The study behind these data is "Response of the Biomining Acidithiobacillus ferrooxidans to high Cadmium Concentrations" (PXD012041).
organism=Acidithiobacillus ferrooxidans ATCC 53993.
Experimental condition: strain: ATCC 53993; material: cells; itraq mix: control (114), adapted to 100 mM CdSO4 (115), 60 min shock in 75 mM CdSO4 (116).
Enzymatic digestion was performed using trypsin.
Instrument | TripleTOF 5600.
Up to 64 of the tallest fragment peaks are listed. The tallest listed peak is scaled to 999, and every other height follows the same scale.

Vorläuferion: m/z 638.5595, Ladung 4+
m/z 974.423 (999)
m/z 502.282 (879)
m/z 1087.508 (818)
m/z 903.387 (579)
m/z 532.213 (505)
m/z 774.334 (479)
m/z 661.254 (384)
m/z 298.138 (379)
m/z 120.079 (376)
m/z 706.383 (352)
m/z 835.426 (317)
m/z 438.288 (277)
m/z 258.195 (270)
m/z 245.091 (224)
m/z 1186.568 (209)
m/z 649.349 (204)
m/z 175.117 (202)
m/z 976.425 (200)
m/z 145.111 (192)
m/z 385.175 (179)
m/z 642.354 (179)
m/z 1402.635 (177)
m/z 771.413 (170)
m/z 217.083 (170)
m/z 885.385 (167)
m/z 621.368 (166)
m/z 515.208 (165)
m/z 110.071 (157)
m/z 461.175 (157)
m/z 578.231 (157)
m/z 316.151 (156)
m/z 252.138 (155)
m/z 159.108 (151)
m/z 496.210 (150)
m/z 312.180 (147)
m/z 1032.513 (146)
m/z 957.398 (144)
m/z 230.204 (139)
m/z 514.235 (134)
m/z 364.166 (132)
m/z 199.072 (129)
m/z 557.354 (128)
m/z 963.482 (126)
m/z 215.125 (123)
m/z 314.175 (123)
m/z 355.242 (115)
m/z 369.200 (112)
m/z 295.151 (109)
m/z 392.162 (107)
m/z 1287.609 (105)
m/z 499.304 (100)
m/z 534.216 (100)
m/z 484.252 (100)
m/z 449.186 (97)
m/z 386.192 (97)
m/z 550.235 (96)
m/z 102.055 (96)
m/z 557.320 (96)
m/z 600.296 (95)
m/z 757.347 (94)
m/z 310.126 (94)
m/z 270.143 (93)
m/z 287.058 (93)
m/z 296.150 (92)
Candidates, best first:
  [+144.1021]-LPM[+15.9949]FGEQSVDTVIAELEAC[+45.9877]HR 99%
Mods: an iTRAQ 4-plex tag on the N-terminus, oxidation on M3 and methylthio (MMTS) blocking on C19; Calculated monoisotopic mass: 2550.2039 Da; Share of listed intensity explained: 72%; Protein match: Ribulose bisphosphate carboxylase small subunit (cbbS-2, B7JB29); Protein positions: 61-81; Taxon: Acidithiobacillus ferrooxidans; Observed mass: 2550.209 Da; Residues the ladder does not order: S8-V9
Fragment matches:
m/z 974.423: y8+
m/z 502.282: b3+
m/z 1087.508: y9+
m/z 903.387: y7+
m/z 532.213: y4+
m/z 774.334: y6+
m/z 661.254: y5+
m/z 298.138: int(VDT-H2O)
m/z 120.079: imm F
m/z 706.383: b5+
m/z 835.426: b6+
m/z 258.195: b1+
m/z 1186.568: y10+
m/z 649.349: b4+
m/z 175.117: y1+
m/z 145.111: intact tag
m/z 1402.635: y12+
m/z 771.413: b6-CH4SO+
m/z 217.083: int(DT)
m/z 885.385: y7-H2O+
m/z 110.071: imm H
m/z 461.175: y3+
m/z 578.231: int(PM[+15.9949]FGE)
m/z 316.151: int(VDT)
m/z 312.180: y2+
m/z 1032.513: b8-H2O+
m/z 957.398: y8-NH3+
m/z 199.072: int(DT-H2O)
m/z 963.482: b7+
m/z 355.242: b2+
m/z 295.151: y2-NH3+
m/z 392.162: int(PM[+15.9949]F)
m/z 1287.609: y11+
m/z 449.186: int(PM[+15.9949]FG)
m/z 102.055: imm E